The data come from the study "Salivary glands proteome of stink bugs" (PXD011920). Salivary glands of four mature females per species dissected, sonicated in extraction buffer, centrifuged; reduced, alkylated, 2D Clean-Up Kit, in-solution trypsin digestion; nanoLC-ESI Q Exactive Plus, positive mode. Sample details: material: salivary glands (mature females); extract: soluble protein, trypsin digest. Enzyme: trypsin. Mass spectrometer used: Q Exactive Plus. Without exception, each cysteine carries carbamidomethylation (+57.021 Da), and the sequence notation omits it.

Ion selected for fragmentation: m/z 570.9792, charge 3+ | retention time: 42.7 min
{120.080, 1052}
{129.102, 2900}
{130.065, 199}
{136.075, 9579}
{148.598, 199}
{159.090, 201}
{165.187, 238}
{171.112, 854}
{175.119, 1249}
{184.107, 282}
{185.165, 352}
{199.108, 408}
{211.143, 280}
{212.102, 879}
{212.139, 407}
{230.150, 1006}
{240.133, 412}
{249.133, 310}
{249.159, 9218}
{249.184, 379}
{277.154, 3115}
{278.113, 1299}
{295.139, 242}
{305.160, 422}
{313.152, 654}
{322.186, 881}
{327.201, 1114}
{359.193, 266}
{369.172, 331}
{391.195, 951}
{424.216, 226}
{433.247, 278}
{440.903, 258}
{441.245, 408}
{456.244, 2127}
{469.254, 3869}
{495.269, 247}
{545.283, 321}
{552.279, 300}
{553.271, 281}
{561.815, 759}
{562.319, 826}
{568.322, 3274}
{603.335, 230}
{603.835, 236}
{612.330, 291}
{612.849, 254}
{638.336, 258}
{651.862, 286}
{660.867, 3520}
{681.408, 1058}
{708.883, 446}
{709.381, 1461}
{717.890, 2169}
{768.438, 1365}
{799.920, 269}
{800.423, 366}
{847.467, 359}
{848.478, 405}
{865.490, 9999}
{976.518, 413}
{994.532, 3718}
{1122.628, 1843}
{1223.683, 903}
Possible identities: unidentified
Neutral mass: 1709.916 Da